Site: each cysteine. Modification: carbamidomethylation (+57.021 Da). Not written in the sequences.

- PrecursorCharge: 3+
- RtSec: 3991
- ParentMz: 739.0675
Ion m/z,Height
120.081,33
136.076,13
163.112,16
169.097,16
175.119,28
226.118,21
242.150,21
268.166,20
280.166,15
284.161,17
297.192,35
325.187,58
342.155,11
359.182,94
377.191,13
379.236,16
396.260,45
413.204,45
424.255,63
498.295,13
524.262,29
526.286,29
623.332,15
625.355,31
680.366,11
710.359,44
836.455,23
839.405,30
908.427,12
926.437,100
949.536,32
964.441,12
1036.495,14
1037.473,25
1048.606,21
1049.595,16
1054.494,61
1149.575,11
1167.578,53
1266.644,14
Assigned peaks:
y1: 175.119
y2: 377.191
y3: 524.262
y4: 623.332
y5: 710.359
y6: 839.405
y7: 926.437
y8: 1054.494
y9: 1167.578
y10: 1266.644
b4: 325.187
b5: 424.255
b9: 836.455
b10: 949.536
b11: 1048.606
y2-H2O: 359.182
y7-H2O: 908.427
y8-NH3: 1037.473
y9-H2O: 1149.575
a4: 297.192
a5: 396.260
int. PA: 169.097
int. GPA: 226.118
int. LQ: 242.150
int. PAV: 268.166
int. VPS: 284.161
int. PSID: 413.204
int. PSIDL: 526.286
int. PSIDLV: 625.355
imm. F: 120.081
Proposed sequence: VGPAVPSIDLVLQSESVFW(ox)R - probable
Chemical formula: C102H159N25O30
Monoisotopic mass: 2214.1685 Da
Precursor error: +5.5 ppm
Bond coverage: 13 of 19
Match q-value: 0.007
Protein: Basic 7S globulin-like (OLEA9_A000462, A0A8S0VLB5)
Location: 344-363
Organism: Olea europaea
Precursor neutral mass: 2214.181 Da
Residues the ladder does not order: V1-A4, P6-D9

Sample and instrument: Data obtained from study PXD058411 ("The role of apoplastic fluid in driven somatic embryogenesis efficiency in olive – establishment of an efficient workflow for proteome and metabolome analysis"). The sample material stems from Olea europaea subsp. europaea. Conditions of this sample: strain: cultivar Galega vulgar, embryogenic line; material: conditioned culture medium (secretome). The protein sample was treated with trypsin for digestion. These spectra were measured on Orbitrap Exploris 240.